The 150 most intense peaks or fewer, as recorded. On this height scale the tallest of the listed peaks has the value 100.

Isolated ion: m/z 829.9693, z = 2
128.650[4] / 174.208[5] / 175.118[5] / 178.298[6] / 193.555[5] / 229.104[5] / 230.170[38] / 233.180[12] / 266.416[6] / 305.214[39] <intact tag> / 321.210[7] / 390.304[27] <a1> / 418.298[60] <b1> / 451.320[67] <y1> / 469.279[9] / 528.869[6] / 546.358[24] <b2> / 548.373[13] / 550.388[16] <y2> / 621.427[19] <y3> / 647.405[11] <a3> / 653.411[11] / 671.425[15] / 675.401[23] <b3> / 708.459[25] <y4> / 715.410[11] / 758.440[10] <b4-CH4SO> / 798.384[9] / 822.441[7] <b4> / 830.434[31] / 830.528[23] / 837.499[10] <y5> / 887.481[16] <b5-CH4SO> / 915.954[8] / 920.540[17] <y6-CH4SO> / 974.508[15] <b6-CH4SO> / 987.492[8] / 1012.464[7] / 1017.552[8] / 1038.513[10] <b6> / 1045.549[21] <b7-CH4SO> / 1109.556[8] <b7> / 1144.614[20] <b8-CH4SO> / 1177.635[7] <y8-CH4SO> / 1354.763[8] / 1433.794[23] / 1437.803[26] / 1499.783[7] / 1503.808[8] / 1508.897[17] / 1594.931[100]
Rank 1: (+304.21)-LQEM(+15.99)ESAVK(+304.21)
P(correct): 0.99
Lower-ranked matches: nothing close
Modifications: a TMTpro tag on the N-terminus, oxidation on M4 and a TMTpro tag on K9
Calculated monoisotopic mass: 1657.9206 Da
Share of listed intensity explained: 51%
Cleavages seen: 8 of 8
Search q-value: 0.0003
Protein's organism: Mus musculus
Residues whose order the peaks leave open: none

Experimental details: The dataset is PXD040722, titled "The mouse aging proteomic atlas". The biological material was derived from Mus musculus. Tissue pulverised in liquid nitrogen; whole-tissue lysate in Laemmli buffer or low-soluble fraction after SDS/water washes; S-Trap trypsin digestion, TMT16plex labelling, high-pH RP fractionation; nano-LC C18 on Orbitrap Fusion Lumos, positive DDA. Recorded for this sample: strain: C57BL/6J; genotype: wild type; mixed in run: ages 6, 15, 24 and 30 months. The proteins underwent trypsin digestion. Spectra from Orbitrap Fusion Lumos.